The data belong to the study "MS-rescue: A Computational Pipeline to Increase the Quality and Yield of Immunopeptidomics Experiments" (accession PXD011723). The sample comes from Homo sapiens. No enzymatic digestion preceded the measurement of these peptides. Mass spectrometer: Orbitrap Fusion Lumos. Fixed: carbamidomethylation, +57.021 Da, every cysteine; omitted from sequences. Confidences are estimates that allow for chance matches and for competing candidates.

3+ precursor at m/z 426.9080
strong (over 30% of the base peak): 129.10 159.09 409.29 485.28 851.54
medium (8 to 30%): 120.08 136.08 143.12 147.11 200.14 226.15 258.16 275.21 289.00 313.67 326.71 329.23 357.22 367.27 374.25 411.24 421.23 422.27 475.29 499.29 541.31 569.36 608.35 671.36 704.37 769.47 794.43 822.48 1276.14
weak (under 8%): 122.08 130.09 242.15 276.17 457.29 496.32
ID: RTVQWWFKK, 99%
Modifications: none
Calculated monoisotopic mass: 1277.7033 Da
Explained intensity: 50%
Bonds covered: 7 of 8
Measured neutral mass: 1277.702 Da
Residues the ladder does not order: R1-T2
Peak identities: y_1 (147.11) | y_2 (275.21) | y_3 (422.27) | y_4 (608.35) | y_5 (794.43) | b_2 (258.16) | b_3 (357.22) | b_4 (485.28) | b_5 (671.36) | y_1-H2O (129.10) | y_1-NH3 (130.09) | a_3 (329.23) | a_4 (457.29) | p-NH3 3+ (421.23) | Imm-F (120.08) | Imm-W (159.09)